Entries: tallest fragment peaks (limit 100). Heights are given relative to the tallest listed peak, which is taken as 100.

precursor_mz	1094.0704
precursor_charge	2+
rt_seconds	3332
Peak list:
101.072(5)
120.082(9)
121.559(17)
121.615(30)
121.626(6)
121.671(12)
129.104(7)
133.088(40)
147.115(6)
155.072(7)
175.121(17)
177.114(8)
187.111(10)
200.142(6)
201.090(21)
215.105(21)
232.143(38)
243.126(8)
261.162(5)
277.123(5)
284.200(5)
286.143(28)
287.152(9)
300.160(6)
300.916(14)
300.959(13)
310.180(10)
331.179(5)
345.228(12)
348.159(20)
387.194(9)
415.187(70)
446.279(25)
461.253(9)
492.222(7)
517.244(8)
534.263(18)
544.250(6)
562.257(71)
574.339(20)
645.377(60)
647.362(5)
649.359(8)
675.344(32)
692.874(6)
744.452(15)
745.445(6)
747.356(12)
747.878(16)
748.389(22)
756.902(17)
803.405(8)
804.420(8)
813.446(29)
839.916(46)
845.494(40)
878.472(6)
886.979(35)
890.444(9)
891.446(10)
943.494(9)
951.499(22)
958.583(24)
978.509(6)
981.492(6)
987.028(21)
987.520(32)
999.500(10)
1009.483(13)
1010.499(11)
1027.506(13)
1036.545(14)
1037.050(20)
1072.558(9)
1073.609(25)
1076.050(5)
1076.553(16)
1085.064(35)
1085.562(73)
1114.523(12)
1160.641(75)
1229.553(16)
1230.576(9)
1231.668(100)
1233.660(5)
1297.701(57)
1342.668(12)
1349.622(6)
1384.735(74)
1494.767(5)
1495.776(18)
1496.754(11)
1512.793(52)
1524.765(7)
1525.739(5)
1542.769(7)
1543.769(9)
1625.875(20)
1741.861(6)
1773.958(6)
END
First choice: DVAEFIQSHSDITVAQTIGR (prob. 99%)
PTMs: none | Theoretical neutral mass: 2186.0968 Da | Precursor mass error: +13.5 ppm
Annotation: immonium Q 101.07, immonium F 120.08, y1 175.12, a2 187.11, AE internal 201.09, b2 215.11, y2 232.14, FI internal 261.16, EF internal 277.12, b3 286.14, VAE internal 300.16, y3 345.23, AEF internal 348.16, a4 387.19, b4 415.19, y4 446.28, a5 534.26, b5-H2O 544.25, b5 562.26, y5 574.34, y6 645.38, y12++ 649.36, b6 675.34, y13++ 692.87, y7 744.45, y14-NH3++ 748.39, y14++ 756.90, b7 803.41, y15++ 813.45, y8 845.49, y16-NH3++ 878.47, y16++ 886.98, b8 890.44, b8 M+1 891.45, y17++ 951.50, y9 958.58, y18-NH3++ 978.51, y18++ 987.03, a9 999.50, b9-H2O 1009.48, b9 1027.51, y19++ 1036.55, y19++ M+1 1037.05, y10 1073.61, precursor-H2O++ 1085.06, precursor-NH3++ 1085.56, b10 1114.52, y11 1160.64, b11 1229.55, y12 1297.70, y13 1384.74, y14-H2O 1494.77, y14-NH3 1495.78, y14 1512.79, b14-H2O 1524.77, b14-NH3 1525.74, b14 1542.77, b14 M+1 1543.77, y15 1625.88, b16 1741.86

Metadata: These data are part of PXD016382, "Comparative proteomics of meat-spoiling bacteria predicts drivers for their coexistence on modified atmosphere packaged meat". Cleavage enzyme: trypsin. MS2 spectra: HCD, acquired on Q Exactive HF-X.